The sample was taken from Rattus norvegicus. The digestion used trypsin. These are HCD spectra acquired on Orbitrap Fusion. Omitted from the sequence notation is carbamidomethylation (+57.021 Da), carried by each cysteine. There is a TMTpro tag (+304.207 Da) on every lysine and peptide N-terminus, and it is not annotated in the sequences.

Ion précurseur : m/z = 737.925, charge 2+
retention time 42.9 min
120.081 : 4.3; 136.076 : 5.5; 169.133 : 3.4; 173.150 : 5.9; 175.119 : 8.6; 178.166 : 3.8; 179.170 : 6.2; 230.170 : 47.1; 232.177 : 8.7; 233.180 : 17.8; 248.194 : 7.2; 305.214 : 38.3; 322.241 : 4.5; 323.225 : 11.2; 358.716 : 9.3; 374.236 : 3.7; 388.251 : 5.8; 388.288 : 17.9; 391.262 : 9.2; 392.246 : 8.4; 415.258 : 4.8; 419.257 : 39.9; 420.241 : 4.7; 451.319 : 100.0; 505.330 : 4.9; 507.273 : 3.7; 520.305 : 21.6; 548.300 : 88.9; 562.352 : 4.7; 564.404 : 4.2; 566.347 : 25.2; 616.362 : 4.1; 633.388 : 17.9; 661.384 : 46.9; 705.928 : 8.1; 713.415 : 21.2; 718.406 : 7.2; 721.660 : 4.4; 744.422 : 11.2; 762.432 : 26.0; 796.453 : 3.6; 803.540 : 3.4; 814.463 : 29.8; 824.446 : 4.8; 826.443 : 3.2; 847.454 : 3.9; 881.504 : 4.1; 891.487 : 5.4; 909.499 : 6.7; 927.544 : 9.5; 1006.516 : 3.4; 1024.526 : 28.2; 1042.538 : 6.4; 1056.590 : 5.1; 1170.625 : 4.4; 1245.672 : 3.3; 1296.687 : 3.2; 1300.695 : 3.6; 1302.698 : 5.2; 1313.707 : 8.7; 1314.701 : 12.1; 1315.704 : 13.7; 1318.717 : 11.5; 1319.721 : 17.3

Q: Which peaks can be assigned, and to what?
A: 451.319 y1 +K, 566.347 y2 +D, 713.415 y3 +F, 814.463 y4 +T, 927.544 y5 +I, 1056.590 y6 +E, 419.257 b1 +N, 548.300 b2 +E, 661.384 b3 +I, 762.432 b4 +T, 909.499 b5 +F, 1024.526 b6 +D, 796.453 y4-H2O, 744.422 b4-H2O, 891.487 b5-H2O, 1006.516 b6-H2O, 391.262 a1, 520.305 a2, 633.388 a3, 881.504 a5, 120.081 F immonium, 305.214 intact tag

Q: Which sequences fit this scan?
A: NEITFDK
Conf.: near certain, 98%
Alternatives: -

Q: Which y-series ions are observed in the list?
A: y1, y2, y3, y4, y5 and y6.

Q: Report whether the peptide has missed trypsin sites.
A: None present.

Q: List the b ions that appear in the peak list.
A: b1, b2, b3, b4, b5 and b6.

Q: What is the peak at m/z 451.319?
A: m/z 451.319 is due to y1, that is, the last residue (K), charge 1+.